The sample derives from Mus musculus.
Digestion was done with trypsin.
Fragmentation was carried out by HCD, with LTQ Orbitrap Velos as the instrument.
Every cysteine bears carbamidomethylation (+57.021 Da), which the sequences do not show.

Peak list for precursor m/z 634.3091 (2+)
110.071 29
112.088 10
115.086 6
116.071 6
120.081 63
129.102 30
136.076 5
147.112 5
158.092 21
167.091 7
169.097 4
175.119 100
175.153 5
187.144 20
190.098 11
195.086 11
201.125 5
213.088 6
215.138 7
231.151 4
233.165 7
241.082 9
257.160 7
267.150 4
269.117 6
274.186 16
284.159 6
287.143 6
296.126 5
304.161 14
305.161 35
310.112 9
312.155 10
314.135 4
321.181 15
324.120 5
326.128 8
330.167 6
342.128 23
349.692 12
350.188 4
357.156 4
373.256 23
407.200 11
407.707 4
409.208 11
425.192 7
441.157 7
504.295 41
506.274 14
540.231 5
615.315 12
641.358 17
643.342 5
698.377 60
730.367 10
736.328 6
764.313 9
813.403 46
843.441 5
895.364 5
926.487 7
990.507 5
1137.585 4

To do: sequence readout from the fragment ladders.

Converting the precursor at m/z 634.3091 (2+) to neutral mass gives 1266.604 Da.

y ladder from the C-terminus, baseline water + proton = 19.018:
y1 175.119: +156.101 = R
y2 274.186: +99.067 = V
y3 373.256: +99.070 = V
y4 504.295: +131.039 = M
y5 641.358: +137.063 = H
y6 698.377: +57.019 = G
y7 813.403: +115.026 = D
y8 926.487: +113.084 = L/I
From the final y ion to the whole peptide (MH+): 341.12 = a stretch that the mass alone does not identify

b-ion ladder, read starting at the N-terminus, from a single proton (1.007):
b(n) 241.082: +240.075 = a stretch that the mass alone does not identify
b(n) 342.128: +101.046 = T
b(n) 764.313: +422.185 = a stretch that the mass alone does not identify
b(n) 895.364: +131.051 = M
Remaining mass between the last b ion and MH+ - H2O: 354.24 = a stretch that the mass alone does not identify

Sequence with mass gaps: [gap 240.075]TLDGHMVVR. Each L may be isoleucine.

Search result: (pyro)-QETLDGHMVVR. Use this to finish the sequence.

(pyro)-QE accounts for the 240.075 gap (calc. 240.075).
Whole peptide: calculated 1266.603 Da, measured 1266.604.

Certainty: almost certain
Peaks accounted for: H immonium = 110.071, R-NH3 immonium = 112.088, y1-NH3 = 158.092, y1 = 175.119, internal-TL-CO = 187.144, internal-GH = 195.086, a2 = 213.088, internal-TL = 215.138, b2 = 241.082, y2-NH3 = 257.160, y2 = 274.186, internal-DGH = 310.112, internal-TLD-H2O = 312.155, a3 = 314.135, y5²⁺ = 321.181, b3-H2O = 324.120, internal-GHM = 326.128, internal-TLD = 330.167, b3 = 342.128, y6²⁺ = 349.692, y3 = 373.256, internal-DGHM = 441.157, y4 = 504.295, y5 = 641.358, y6 = 698.377, a7 = 736.328, b7 = 764.313, y7 = 813.403, b8 = 895.364, y8 = 926.487